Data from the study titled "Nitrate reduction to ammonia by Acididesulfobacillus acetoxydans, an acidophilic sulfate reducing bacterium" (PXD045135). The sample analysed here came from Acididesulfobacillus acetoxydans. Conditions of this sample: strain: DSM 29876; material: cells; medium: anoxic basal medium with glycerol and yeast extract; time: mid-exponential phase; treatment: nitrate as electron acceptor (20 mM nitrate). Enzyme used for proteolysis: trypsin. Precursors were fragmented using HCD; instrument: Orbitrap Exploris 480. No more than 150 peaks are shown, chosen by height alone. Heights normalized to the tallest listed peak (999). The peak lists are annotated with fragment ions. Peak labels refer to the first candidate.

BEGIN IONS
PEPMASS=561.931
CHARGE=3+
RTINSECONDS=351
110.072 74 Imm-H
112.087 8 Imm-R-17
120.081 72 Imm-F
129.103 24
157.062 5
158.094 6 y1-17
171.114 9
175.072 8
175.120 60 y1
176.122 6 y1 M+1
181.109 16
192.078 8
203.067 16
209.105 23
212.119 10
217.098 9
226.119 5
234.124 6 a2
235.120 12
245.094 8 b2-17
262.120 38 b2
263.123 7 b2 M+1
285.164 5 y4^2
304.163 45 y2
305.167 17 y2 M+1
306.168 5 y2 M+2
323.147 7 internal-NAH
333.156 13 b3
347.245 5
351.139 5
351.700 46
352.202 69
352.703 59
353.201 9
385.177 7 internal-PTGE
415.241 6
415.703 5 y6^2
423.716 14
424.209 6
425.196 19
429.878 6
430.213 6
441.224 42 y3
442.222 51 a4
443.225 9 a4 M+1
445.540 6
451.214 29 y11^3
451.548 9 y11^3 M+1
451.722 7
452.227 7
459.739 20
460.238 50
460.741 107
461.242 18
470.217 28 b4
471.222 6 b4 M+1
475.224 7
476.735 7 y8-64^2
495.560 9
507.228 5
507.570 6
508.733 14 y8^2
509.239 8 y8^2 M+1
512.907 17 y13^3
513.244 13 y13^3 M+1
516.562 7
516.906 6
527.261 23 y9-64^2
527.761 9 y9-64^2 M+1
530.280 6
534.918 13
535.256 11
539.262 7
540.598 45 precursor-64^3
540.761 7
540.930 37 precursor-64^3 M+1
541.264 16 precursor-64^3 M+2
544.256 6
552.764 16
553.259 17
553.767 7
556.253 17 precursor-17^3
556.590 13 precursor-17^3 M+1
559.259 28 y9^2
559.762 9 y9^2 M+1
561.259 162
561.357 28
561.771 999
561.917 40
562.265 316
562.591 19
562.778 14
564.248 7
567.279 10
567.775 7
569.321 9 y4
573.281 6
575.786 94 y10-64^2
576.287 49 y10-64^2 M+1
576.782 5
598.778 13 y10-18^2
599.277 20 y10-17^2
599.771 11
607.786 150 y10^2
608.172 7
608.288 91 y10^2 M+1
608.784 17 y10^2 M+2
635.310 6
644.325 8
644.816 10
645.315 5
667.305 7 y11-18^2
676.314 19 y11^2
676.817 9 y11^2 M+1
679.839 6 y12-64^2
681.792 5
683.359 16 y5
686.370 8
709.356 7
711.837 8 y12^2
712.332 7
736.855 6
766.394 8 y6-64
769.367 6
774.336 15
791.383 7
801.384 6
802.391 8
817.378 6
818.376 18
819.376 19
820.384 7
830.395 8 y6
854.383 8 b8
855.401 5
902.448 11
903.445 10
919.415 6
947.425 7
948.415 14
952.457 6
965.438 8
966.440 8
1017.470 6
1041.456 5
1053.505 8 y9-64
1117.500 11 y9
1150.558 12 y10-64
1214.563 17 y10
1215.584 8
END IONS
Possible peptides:
#1 FNAHPTGEM(ox)NKHER | 99%
Modifications: oxidation on M9; Intensity explained: 35%; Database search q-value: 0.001; Specificity: one end was not made by the enzyme